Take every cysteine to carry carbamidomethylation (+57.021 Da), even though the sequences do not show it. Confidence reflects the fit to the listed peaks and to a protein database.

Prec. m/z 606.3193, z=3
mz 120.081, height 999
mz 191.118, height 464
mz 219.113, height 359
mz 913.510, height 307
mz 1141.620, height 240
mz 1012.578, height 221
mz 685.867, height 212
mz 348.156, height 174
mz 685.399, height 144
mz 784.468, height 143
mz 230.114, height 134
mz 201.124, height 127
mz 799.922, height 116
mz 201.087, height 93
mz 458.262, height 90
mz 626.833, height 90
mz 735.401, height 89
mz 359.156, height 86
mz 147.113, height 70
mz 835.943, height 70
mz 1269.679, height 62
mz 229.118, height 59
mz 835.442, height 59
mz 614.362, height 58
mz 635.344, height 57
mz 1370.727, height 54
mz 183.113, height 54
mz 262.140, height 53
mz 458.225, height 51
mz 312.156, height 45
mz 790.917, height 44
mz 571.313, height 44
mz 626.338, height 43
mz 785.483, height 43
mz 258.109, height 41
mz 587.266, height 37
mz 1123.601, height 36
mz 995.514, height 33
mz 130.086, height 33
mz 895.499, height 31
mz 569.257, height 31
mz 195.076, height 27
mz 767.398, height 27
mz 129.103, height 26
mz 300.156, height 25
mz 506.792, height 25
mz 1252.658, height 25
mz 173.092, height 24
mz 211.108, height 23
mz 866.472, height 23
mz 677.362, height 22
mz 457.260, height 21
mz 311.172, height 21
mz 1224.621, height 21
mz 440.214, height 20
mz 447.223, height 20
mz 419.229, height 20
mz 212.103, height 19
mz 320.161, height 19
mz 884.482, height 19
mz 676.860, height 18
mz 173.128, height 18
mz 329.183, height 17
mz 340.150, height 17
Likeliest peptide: FAEVTQEVEVARPVDK
Confidence in the match: 0.99
Other contenders: -
Elemental formula: C80H129N21O27
Calculated monoisotopic mass: 1815.9367 Da
Error: -0.3 ppm
Explained intensity: 95%
Cleavages seen: 14 of 15
Protein: Kinesin-like protein KIF23 (KIF23, Q02241)
Protein positions: 429-444
Protein's organism: Homo sapiens
Precursor neutral mass: 1815.936 Da
Order taken from the database: P13-V14
Peak identities:
mz 120.081, height 999, ann imm. F
mz 191.118, height 464, ann a2
mz 219.113, height 359, ann b2
mz 913.510, height 307, ann y8
mz 1141.620, height 240, ann y10
mz 1012.578, height 221, ann y9
mz 685.867, height 212, ann y12²⁺
mz 348.156, height 174, ann b3
mz 685.399, height 144, ann y6
mz 784.468, height 143, ann y7
mz 230.114, height 134, ann int(TQ)
mz 201.124, height 127, ann int(VT)
mz 799.922, height 116, ann y14²⁺
mz 201.087, height 93, ann int(AE)
mz 458.262, height 90, ann y4
mz 626.833, height 90, ann y11-NH3²⁺
mz 735.401, height 89, ann y13²⁺
mz 359.156, height 86, ann int(TQE)
mz 147.113, height 70, ann y1
mz 835.943, height 70, ann y15²⁺+i
mz 1269.679, height 62, ann y11
mz 229.118, height 59, ann int(EV)
mz 835.442, height 59, ann y15²⁺
mz 614.362, height 58, ann y5
mz 635.344, height 57, ann y11²⁺
mz 1370.727, height 54, ann y12
mz 183.113, height 54, ann int(VT-H2O)
mz 262.140, height 53, ann y2
mz 458.225, height 51, ann int(EVTQ)
mz 312.156, height 45, ann int(PVD)
mz 790.917, height 44, ann y14-H2O²⁺
mz 571.313, height 44, ann y10²⁺
mz 626.338, height 43, ann y11-H2O²⁺
mz 785.483, height 43, ann ?
mz 258.109, height 41, ann int(QE)
mz 587.266, height 37, ann ?
mz 1123.601, height 36, ann y10-H2O
mz 995.514, height 33, ann ?
mz 130.086, height 33, ann y1-NH3
mz 895.499, height 31, ann y8-H2O
mz 569.257, height 31, ann ?
mz 195.076, height 27, ann ?
mz 767.398, height 27, ann ?
mz 129.103, height 26, ann y1-H2O
mz 300.156, height 25, ann int(AEV)
mz 506.792, height 25, ann y9²⁺
mz 1252.658, height 25, ann y11-NH3
mz 173.092, height 24, ann int(AE-CO)
mz 211.108, height 23, ann int(EV-H2O)
mz 866.472, height 23, ann ?
mz 677.362, height 22, ann y12-H2O²⁺+i
mz 457.260, height 21, ann y8²⁺
mz 311.172, height 21, ann int(VTQ-H2O)
mz 1224.621, height 21, ann ?
mz 440.214, height 20, ann ?
mz 447.223, height 20, ann b4
mz 419.229, height 20, ann a4
mz 212.103, height 19, ann int(TQ-H2O)
mz 320.161, height 19, ann a3
mz 884.482, height 19, ann ?
mz 676.860, height 18, ann y12-H2O²⁺
mz 173.128, height 18, ann int(VT-CO)
mz 329.183, height 17, ann int(VTQ)
mz 340.150, height 17, ann ?

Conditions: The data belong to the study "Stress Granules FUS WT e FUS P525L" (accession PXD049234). The sample was taken from Homo sapiens. Recorded for this sample: material: stress granule immunoprecipitate; genotype: FUS P525L; treatment: anti-GFP pull-down (GFP-G3BP1); stress: sodium arsenite 0.5 mM. Cleaved with trypsin. Instrument: Orbitrap Exploris 480, HCD.